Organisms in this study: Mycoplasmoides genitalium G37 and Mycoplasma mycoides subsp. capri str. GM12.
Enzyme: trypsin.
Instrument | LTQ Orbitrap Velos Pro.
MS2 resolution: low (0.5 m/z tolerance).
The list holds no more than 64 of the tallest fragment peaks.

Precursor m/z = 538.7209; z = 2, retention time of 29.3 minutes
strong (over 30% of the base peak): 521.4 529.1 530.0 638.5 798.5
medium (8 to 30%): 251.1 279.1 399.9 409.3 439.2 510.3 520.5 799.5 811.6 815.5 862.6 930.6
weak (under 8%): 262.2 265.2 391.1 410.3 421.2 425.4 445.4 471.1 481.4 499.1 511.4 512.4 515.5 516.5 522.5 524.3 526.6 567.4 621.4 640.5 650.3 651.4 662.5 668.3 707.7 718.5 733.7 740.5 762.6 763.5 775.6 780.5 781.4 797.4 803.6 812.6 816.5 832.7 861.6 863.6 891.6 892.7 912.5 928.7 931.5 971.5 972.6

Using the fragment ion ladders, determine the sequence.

Neutral precursor mass: 1075.427 Da, from m/z 538.7209 at charge 2+.

y-ion ladder, read starting at the C-terminus, from H2O plus a proton (19.018):
y? 409.3: +390.3 = an unresolved gap
y? 510.3: +101.0 = T
y? 638.5: +128.2 = K/Q
y? 798.5: +160.0 = C(+57.02)
Mass difference, last y ion to MH+: 277.9 = a gap, perhaps D + Y, or F + M, or M + M(+15.99)

b-ion series, N-terminus onward, starting at 1.007 (a proton):
b2 279.1: +278.1 = a gap, perhaps D + Y, or F + M, or M + M(+15.99)
b3 439.2: +160.1 = C(+57.02)
b4 567.4: +128.2 = K/Q
b5 668.3: +100.9 = T
b6 815.5: +147.2 = F
b7 930.6: +115.1 = D
What remains between the final b ion and the whole peptide (MH+, less water)? 127.8 = K/Q

Partial sequence: [gap 278.1]C[Carbamidomethyl](K/Q)TFD(K/Q).

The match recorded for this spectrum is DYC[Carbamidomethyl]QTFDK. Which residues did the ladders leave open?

DY weighs 278.090, for the gap of 278.1.
Calculated mass 1075.428 Da; observed 1075.427 Da.

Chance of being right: 99%
Peak labels: a2 (251.1), b2 (279.1), y6^2+ (399.9), y3 (409.3), y3 isotope (410.3), b3-H2O (421.2), b3 (439.2), y4 (510.3), y4 isotope (511.4), b4 (567.4), y5-NH3 (621.4), y5 (638.5), b5-H2O (650.3), b5-NH3 (651.4), b5 (668.3), y6-H2O (780.5), b6-H2O (797.4), y6 (798.5), y6 isotope (799.5), b6 (815.5), b6 isotope (816.5), b7 (930.6), b7 isotope (931.5)